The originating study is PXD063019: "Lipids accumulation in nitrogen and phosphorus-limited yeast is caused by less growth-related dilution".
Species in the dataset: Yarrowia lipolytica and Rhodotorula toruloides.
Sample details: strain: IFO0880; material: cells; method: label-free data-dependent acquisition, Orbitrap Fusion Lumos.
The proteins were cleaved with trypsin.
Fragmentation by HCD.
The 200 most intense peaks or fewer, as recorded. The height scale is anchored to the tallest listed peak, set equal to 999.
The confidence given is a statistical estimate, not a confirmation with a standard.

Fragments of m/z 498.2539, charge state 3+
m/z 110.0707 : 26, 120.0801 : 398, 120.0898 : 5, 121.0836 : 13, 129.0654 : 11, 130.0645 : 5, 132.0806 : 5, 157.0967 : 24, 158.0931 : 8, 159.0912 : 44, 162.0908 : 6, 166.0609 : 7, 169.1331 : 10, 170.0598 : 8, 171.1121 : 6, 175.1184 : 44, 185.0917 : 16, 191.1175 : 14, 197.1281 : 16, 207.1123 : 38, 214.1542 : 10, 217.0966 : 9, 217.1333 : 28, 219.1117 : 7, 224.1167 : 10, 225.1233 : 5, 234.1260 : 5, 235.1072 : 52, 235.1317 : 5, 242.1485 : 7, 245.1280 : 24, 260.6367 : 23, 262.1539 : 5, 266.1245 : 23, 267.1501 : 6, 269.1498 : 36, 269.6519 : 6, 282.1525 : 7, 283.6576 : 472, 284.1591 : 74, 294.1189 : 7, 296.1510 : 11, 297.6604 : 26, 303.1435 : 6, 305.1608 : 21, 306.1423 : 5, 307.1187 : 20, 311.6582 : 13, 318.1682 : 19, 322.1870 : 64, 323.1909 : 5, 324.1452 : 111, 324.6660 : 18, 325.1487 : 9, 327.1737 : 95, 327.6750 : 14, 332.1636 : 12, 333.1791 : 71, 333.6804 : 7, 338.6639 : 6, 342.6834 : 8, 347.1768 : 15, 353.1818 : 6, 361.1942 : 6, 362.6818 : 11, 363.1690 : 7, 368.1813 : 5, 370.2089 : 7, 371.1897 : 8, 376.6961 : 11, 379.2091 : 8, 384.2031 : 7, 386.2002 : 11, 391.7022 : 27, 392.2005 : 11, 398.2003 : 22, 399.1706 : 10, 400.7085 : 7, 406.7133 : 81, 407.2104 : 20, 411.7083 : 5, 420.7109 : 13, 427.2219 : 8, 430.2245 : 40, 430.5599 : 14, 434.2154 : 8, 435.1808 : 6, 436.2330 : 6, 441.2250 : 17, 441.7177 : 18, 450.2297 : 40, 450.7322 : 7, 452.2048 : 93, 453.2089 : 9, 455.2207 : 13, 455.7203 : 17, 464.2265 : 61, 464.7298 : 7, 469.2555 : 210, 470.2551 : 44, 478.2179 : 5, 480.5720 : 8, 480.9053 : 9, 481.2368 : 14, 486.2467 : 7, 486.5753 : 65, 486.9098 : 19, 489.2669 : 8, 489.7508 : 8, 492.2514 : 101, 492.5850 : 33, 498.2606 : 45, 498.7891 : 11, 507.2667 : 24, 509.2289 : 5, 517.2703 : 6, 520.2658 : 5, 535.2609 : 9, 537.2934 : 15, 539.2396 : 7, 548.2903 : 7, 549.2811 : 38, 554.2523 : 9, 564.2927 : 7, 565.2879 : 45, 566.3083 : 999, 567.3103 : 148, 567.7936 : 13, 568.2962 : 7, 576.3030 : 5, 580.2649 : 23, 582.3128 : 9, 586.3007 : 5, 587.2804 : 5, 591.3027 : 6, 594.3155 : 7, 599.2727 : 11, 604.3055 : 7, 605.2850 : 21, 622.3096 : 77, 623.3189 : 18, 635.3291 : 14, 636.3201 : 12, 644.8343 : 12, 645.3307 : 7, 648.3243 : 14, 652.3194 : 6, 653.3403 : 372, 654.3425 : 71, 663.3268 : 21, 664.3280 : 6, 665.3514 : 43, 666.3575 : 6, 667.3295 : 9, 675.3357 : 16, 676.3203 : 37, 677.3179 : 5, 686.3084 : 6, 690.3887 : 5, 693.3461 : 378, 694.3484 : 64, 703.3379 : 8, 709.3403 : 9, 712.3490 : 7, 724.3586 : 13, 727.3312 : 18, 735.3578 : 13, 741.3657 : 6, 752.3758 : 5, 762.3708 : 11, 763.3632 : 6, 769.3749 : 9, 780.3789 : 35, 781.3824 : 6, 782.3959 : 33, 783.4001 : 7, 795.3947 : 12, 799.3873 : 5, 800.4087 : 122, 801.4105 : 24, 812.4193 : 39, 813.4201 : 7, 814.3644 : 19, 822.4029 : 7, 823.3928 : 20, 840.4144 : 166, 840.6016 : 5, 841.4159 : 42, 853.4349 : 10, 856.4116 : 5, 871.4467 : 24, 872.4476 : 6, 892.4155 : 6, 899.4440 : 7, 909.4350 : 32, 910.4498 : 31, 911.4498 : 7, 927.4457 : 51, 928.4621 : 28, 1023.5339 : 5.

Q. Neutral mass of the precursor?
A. Neutral mass: 1491.740 Da; formula: (m/z − 1.00728) × 3.

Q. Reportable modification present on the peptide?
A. No modifications to list.

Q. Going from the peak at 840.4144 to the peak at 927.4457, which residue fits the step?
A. It works out to 87.0313, which fits serine (S) (residue mass 87.0320).

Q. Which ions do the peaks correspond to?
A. 110.0707 -> immonium H, 120.0801 -> immonium F, 121.0836 -> immonium F M+1, 129.0654 -> int. GA, 157.0967 -> int. SP-CO, 158.0931 -> y1-NH3, 159.0912 -> immonium W, 171.1121 -> int. IG, 175.1184 -> y1, 185.0917 -> int. SP, 191.1175 -> int. AF-CO, 207.1123 -> int. FS-CO, 214.1542 -> int. QI-CO, 217.0966 -> int. FS-H2O, 217.1333 -> int. PF-CO, 219.1117 -> int. AF, 235.1072 -> int. FS, 235.1317 -> y3^2, 242.1485 -> int. QI, 245.1280 -> int. PF, 266.1245 -> int. HQ, 283.6576 -> y4^2, 284.1591 -> y4^2 M+1, 296.1510 -> a2, 303.1435 -> b5-NH3^2, 305.1608 -> y2-NH3, 306.1423 -> int. AFS, 311.6582 -> b5^2, 318.1682 -> y5-H2O^2, 322.1870 -> y2, 323.1909 -> y2 M+1, 324.1452 -> b2, 325.1487 -> b2 M+1, 327.1737 -> y5^2, 327.6750 -> y5^2 M+1, 338.6639 -> b6-NH3^2, 347.1768 -> b6^2, 363.1690 -> int. GAFS, 370.2089 -> int. QIGA, 379.2091 -> int. HQI, 391.7022 -> y6-H2O^2, 392.2005 -> y6-H2O^2 M+1, 400.7085 -> y6^2, 411.7083 -> b7-H2O^2, 420.7109 -> b7^2, 427.2219 -> y7-H2O^2, 435.1808 -> b3-NH3, 436.2330 -> int. HQIG, 452.2048 -> b3, 453.2089 -> b3 M+1, 455.2207 -> b8-H2O^2, 464.2265 -> b8^2, 464.7298 -> b8^2 M+1, 469.2555 -> y3, 470.2551 -> y3 M+1, 492.2514 -> precursor-H2O^3, 492.5850 -> precursor-H2O^3 M+1, 537.2934 -> a4, 549.2811 -> y4-NH3, 565.2879 -> b4, 566.3083 -> y4, 567.3103 -> y4 M+1, 576.3030 -> y10-H2O^2, 594.3155 -> a5, 605.2850 -> b5-NH3, 622.3096 -> b5, 623.3189 -> b5 M+1, 635.3291 -> y5-H2O, 636.3201 -> y5-NH3, 644.8343 -> y11-H2O^2, 645.3307 -> y11-H2O^2 M+1, 653.3403 -> y5, 654.3425 -> y5 M+1, 665.3514 -> a6, 666.3575 -> a6 M+1, 675.3357 -> b6-H2O, 676.3203 -> b6-NH3, 677.3179 -> b6-NH3 M+1, 693.3461 -> b6, 694.3484 -> b6 M+1, 782.3959 -> y6-H2O, 783.4001 -> y6-H2O M+1, 800.4087 -> y6, 801.4105 -> y6 M+1, 812.4193 -> a7, 813.4201 -> a7 M+1, 822.4029 -> b7-H2O, 823.3928 -> b7-NH3, 840.4144 -> b7, 841.4159 -> b7 M+1, 853.4349 -> y7-H2O, 871.4467 -> y7, 872.4476 -> y7 M+1, 909.4350 -> b8-H2O, 910.4498 -> y8-H2O, 911.4498 -> y8-H2O M+1, 927.4457 -> b8, 928.4621 -> y8, 1023.5339 -> y9-H2O

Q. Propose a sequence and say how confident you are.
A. WHQIGAFSPFFR
Posterior probability: 99%
Other candidates: nothing close

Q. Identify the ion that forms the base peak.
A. The peak at m/z 566.3083 belongs to y4, i.e. the last 4 residues (PFFR), charge 1+.